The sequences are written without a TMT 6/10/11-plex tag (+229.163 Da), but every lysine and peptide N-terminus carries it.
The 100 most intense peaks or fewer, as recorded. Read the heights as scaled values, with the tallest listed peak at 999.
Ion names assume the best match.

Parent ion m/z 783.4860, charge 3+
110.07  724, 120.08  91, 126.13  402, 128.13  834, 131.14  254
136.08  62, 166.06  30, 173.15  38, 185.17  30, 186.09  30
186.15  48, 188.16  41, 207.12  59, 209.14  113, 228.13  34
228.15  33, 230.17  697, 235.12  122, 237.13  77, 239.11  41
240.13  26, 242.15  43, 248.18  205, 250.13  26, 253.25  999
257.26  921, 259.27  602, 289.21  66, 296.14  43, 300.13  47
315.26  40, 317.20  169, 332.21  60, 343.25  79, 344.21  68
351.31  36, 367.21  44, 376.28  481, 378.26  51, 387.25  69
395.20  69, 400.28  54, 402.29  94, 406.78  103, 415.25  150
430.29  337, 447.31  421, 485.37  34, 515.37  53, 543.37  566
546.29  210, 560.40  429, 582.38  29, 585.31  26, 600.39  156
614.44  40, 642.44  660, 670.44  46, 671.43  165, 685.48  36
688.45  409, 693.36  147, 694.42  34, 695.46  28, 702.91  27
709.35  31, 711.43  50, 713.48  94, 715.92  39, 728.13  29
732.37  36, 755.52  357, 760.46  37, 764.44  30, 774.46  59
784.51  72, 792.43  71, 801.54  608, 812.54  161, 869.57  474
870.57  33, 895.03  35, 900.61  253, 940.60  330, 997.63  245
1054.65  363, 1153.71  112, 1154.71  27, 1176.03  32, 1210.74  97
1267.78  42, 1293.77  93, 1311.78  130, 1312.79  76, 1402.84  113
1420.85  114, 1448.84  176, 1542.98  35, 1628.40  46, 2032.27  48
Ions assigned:
y1: 376.28
y2: 447.31
y3: 560.40
y4: 688.45
y5: 801.54
y6: 900.61
b1: 317.20
b2: 430.29
b3: 543.37
b4: 642.44
b5: 755.52
b6: 812.54
b7: 869.57
b8: 940.60
b9: 997.63
b10: 1054.65
b11: 1153.71
b12: 1210.74
b13: 1311.78
b14: 1448.84
b15++: 774.46
b17++: 895.03
y4-H2O: 670.44
y4-NH3: 671.43
b13-H2O: 1293.77
b14-H2O++: 715.92
a1: 289.21
a2: 402.29
a3: 515.37
a4: 614.44
a14: 1420.85
internal GGA: 186.09
internal HV-CO: 209.14
internal LGG: 228.13
internal HV: 237.13
internal TH: 239.11
internal IQ: 242.15
internal GTH: 296.14
internal VGTH: 395.20
imm(H): 110.07
tag ion: 230.17
tag reporter: 126.13
tag reporter: 128.13
tag reporter: 131.14
b7 isotope: 870.57
b11 isotope: 1154.71
b13 isotope: 1312.79
Match: SILVLGGAGGVGTHVIQLAK
Est. probability: 0.99
PTMs: only the fixed ones
Molecular formula: C101[13C]8H188N26[15N]2O28
Monoisotopic mass: 2347.4357 Da
Precursor error: +0.2 ppm
Bonds covered: 19 of 19
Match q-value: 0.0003
Protein: Enoyl reductase (ER) domain-containing protein (KIW84_035053, A0A9D5B1W8)
Residues: 163-182
Order not fixed by the main ion series: none

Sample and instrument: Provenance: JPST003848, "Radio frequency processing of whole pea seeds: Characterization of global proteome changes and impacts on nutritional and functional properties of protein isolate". The sample was prepared from Lathyrus oleraceus subsp. oleraceus. Sample conditions: material: seed protein isolate. Proteins were cut into peptides with trypsin. Instrument | Q Exactive.